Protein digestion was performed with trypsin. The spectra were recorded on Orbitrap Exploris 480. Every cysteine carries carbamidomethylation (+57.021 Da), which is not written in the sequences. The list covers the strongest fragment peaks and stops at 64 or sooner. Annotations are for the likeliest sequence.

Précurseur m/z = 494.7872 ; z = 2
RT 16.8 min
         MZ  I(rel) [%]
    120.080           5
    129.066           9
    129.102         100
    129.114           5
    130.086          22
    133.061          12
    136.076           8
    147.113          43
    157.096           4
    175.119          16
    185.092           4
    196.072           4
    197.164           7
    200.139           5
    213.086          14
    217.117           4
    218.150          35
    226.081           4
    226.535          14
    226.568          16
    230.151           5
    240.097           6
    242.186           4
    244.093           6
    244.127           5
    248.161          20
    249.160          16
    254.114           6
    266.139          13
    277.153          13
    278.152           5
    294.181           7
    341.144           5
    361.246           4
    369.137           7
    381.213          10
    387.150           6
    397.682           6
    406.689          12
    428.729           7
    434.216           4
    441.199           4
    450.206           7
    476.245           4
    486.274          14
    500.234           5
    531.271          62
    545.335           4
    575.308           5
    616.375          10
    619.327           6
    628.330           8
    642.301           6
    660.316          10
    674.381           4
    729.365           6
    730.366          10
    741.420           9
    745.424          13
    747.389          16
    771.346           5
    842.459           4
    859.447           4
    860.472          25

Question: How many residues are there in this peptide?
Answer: It contains 8 residues.

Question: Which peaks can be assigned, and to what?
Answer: {"y1+": 147.113, "y2+": 248.161, "y3+": 361.246, "y5+": 619.327, "y6+": 747.389, "y7+": 860.472, "b2+": 242.186, "b5+": 628.330, "b6+": 741.420, "b7+": 842.459, "y1-H2O+": 129.102, "y1-NH3+": 130.086, "y2-H2O+": 230.151, "y6-NH3+": 730.366, "p-NH3++": 486.274, "internal-QEE": 387.150, "internal-LQEE": 500.234}

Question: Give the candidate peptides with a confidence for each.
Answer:
- KLQEEITK (confidence 0.99)

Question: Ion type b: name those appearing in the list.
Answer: b2, b5, b6 and b7.

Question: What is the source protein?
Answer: Phosphoribosylformylglycinamidine synthase subunit PurL (purL, A0ABX5QRF3), residues 529 to 536.